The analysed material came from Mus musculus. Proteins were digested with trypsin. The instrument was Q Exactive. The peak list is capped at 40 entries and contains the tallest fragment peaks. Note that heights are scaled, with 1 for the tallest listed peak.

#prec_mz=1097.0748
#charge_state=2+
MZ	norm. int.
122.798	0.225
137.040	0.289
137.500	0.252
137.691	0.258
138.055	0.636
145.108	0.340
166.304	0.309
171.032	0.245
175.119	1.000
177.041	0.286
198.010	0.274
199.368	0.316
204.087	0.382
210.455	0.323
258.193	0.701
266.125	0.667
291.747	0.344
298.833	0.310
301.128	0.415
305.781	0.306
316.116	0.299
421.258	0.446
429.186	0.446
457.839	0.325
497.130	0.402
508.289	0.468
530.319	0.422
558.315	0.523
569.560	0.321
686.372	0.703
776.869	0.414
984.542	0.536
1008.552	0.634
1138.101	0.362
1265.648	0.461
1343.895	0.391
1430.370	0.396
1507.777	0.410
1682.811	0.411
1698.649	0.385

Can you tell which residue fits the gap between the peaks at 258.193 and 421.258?
A difference of 163.065 is observed; it matches tyrosine (Y), residue mass 163.063.

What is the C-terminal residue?
R, arginine.

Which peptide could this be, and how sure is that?
(itraq4)-LYHQLEQETGIQTGYLR
Est. probability: 99%

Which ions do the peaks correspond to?
175.119 y1; 508.289 y4; 1008.552 y9; 1265.648 y11; 1507.777 y13; 258.193 b1; 421.258 b2; 558.315 b3; 686.372 b4; 530.319 a3; 429.186 internal YHQ; 145.108 whole tag

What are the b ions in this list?
b1, b2, b3 and b4.

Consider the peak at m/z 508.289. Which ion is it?
m/z: 508.289 | Ion: y4 | Description: the last 4 residues (GYLR), charge 1+

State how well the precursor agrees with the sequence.
m/z (calc) = 1097.0747; error = +0.1 ppm.